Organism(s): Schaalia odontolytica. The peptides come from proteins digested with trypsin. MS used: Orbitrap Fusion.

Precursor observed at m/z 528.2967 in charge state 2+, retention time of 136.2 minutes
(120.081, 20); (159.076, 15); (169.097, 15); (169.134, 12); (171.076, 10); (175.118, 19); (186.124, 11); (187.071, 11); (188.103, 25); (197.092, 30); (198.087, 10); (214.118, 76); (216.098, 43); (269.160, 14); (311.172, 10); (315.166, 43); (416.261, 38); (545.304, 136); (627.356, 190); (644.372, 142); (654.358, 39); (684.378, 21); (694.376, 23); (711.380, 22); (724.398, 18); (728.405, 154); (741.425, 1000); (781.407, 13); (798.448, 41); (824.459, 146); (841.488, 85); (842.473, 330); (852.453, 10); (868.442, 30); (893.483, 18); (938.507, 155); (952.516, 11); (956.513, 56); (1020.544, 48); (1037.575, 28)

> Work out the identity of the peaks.
y1 at 175.118 | y3 at 416.261 | y4 at 545.304 | y5 at 644.372 | y6 at 741.425 | y7 at 842.473 | y8 at 956.513 | b2 at 214.118 | b3 at 315.166 | y6-NH3 at 724.398 | y7-H2O at 824.459 | y8-H2O at 938.507 | b2-NH3 at 197.092 | a2 at 186.124 | internal-NT-CO at 188.103 | internal-NT-H2O at 198.087 | internal-NT at 216.098

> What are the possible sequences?
VNTPVEQIR
How sure: near certain

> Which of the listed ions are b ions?
b2 and b3.